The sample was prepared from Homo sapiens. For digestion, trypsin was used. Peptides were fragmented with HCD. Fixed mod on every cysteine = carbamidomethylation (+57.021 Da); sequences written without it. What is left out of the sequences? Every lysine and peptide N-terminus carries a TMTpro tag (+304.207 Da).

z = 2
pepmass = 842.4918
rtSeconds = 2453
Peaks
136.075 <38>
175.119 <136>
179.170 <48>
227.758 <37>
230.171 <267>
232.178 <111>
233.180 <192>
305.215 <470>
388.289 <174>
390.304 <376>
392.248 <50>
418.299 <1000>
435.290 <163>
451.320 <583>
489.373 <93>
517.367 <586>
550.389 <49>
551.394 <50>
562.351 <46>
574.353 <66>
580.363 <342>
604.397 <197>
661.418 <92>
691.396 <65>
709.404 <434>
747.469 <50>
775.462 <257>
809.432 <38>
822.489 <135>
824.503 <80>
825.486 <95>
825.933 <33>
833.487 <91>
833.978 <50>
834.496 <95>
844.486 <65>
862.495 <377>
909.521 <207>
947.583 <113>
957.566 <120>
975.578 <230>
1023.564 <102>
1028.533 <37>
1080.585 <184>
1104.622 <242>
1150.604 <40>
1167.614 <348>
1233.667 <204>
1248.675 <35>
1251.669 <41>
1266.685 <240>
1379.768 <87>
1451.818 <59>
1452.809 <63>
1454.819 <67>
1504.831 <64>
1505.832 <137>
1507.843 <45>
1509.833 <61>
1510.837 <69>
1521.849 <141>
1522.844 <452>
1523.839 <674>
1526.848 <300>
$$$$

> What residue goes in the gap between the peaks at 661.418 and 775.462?
A gap of 114.044 fits asparagine (N), residue mass 114.043.

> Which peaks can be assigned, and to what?
305.215 cleaved tag
390.304 a(1)
418.299 b(1)
451.320 y(1)
489.373 a(2)
517.367 b(2)
562.351 y(2)-H2O
580.363 y(2)
604.397 b(3)
661.418 b(4)
691.396 y(3)-H2O
709.404 y(3)
747.469 a(5)
775.462 b(5)
822.489 y(4)
833.487 parent-H2O(2+)
833.978 parent-NH3(2+)
834.496 a(6)
844.486 b(6)-H2O
862.495 b(6)
909.521 y(5)
947.583 a(7)
957.566 b(7)-H2O
975.578 b(7)
1023.564 y(6)
1080.585 y(7)
1104.622 b(8)
1167.614 y(8)
1233.667 b(9)
1248.675 y(9)-H2O
1266.685 y(9)

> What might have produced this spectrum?
LVSGNSIEEK (prob. 99%)

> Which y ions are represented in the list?
y1, y2, y3, y4, y5, y6, y7, y8 and y9.